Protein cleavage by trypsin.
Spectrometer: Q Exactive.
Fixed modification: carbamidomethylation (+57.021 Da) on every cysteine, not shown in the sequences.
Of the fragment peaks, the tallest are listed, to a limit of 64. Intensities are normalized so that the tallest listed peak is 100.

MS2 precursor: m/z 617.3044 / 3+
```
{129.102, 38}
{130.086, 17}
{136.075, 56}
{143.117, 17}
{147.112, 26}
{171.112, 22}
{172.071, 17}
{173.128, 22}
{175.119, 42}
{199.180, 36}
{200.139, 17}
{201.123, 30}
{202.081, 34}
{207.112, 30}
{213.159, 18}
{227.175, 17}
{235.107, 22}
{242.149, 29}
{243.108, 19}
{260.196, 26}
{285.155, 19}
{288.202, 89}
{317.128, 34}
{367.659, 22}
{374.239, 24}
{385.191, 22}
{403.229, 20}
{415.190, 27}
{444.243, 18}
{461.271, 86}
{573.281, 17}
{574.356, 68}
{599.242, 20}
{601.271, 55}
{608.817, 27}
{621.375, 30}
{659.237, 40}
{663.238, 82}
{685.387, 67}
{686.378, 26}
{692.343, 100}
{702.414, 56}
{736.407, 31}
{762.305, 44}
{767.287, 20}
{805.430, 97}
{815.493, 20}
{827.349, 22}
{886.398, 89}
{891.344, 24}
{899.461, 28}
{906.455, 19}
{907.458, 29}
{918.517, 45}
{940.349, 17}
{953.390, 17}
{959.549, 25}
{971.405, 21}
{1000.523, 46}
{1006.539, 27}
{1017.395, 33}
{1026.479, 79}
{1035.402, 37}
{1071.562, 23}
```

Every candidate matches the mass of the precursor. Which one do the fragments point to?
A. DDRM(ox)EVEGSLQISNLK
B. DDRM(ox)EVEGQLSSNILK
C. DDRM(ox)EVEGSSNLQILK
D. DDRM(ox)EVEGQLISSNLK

A, sequence DDRM(ox)EVEGSLQISNLK.

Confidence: secure
Matched peaks: y4 at 461.27, b5 at 663.24, y5 at 574.36, y6-NH3 at 685.39, y6 at 702.41, b6 at 762.31, y1-H2O at 129.10, b9 at 1035.40, b9-H2O at 1017.40, y1 at 147.11, y2 at 260.20, y9 at 959.55, y3 at 374.24, b7 at 891.34, y10-NH3 at 1071.56, b7-CH4SO at 827.35, b9-CH4SO at 971.41, b5-CH4SO at 599.24, y7 at 815.49, y4-NH3 at 444.24, y1-NH3 at 130.09
Further peaks fit a co-eluting peptide: QGMILGQGAFGR, 2+, precursor 617.82. Ions: y1 at 175.12, b3 at 317.13, y7 at 692.34, y8 at 805.43, y9 at 918.52